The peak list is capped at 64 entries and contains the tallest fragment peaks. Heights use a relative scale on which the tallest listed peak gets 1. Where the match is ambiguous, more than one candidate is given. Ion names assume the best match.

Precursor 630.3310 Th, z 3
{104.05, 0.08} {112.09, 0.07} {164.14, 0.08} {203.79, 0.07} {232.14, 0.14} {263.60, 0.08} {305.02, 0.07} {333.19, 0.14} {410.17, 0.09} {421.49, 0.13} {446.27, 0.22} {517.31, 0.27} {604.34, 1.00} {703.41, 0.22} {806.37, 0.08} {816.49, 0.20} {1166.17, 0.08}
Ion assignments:
mz,ion
232.14,y2 +GR
333.19,y3 +T
446.27,y4 +L
517.31,y5 +A
604.34,y6 +S
703.41,y7 +V
816.49,y8 +L
410.17,b5-H2O
104.05,M immonium
112.09,R-NH3 immonium
Candidates, best first:
  DGPSAGITMATALVSALTGR, 90%
Molecular formula: C79H137N23O28S
Mass error: -0.7 ppm
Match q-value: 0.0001
Measured neutral mass: 1887.971 Da
Order not fixed by the main ion series: D1-A12, G19-R20

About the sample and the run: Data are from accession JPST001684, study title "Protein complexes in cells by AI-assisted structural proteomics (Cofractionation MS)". This one is from Bacillus subtilis subsp. subtilis str. 168. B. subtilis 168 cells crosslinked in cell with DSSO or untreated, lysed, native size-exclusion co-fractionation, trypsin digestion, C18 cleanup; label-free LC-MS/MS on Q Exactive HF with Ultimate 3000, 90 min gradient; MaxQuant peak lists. Sample details: strain: 168. Protein digestion was performed with trypsin.